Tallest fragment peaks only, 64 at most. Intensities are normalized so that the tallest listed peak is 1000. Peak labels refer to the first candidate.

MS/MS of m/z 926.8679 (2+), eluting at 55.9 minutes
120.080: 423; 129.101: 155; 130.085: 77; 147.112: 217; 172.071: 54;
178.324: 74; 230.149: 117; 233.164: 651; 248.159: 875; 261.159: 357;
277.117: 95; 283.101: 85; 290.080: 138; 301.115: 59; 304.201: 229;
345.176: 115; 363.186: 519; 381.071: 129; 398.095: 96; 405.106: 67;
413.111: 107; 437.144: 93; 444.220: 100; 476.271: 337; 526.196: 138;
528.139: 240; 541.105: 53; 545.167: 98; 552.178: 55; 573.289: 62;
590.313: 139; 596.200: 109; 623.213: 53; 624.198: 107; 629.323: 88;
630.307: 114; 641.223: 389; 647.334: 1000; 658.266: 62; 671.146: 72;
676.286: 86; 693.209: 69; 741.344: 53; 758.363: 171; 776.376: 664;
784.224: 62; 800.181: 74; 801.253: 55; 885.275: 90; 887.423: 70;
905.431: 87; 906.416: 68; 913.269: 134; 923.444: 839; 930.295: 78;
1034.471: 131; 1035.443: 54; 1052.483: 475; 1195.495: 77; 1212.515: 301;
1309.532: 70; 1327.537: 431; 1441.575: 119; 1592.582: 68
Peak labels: 147.112 [y1]; 248.159 [y2]; 363.186 [y3]; 476.271 [y4]; 590.313 [y5]; 647.334 [y6]; 776.376 [y7]; 923.444 [y8]; 1052.483 [y9]; 1212.515 [y10]; 1327.537 [y11]; 1441.575 [y12]; 1592.582 [y13]; 261.159 [b2]; 526.196 [b4]; 641.223 [b5]; 801.253 [b6]; 930.295 [b7]; 129.101 [y1-H2O]; 130.085 [y1-NH3]; 230.149 [y2-H2O]; 345.176 [y3-H2O]; 573.289 [y5-NH3]; 629.323 [y6-H2O]; 630.307 [y6-NH3]; 758.363 [y7-H2O]; 905.431 [y8-H2O]; 906.416 [y8-NH3]; 1034.471 [y9-H2O]; 1195.495 [y10-NH3]; 1309.532 [y11-H2O]; 623.213 [b5-H2O]; 624.198 [b5-NH3]; 784.224 [b6-NH3]; 913.269 [b7-NH3]; 233.164 [a2]; 172.071 [internal GN]; 277.117 [internal EF]; 283.101 [internal EGN-H2O]; 290.080 [internal C[Carbamidomethyl]E]; 301.115 [internal EGN]; 381.071 [internal C[Trioxidation]ND]; 405.106 [internal DC[Carbamidomethyl]E]; 413.111 [internal FC[Trioxidation]N]; 437.144 [internal C[Carbamidomethyl]EF]; 528.139 [internal FC[Trioxidation]ND]; 552.178 [internal DC[Carbamidomethyl]EF]; 120.080 [F immonium]
Peptide candidates:
* IFC[Trioxidation]NDC[Carbamidomethyl]EFEGNLDTK (fairly confident, 90%)
Chemical formula: C76H113N19O31S2; Calculated monoisotopic mass: 1851.7291 Da; Precursor error: -4.3 ppm; Intensity explained: 89%; Source protein: Hydrogenase maturation factor HypA (hypA, Q6M0H0); Protein positions: 76-90; Organism: Methanococcus maripaludis; Stretches of unproven order: I1-F2

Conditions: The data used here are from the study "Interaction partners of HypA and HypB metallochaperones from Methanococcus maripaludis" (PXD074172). Source organism: Methanococcus maripaludis. Conditions of this sample: material: Strep-Tactin affinity-purified protein complexes. Protein digestion was performed with trypsin. Which instrument? Orbitrap Fusion Lumos.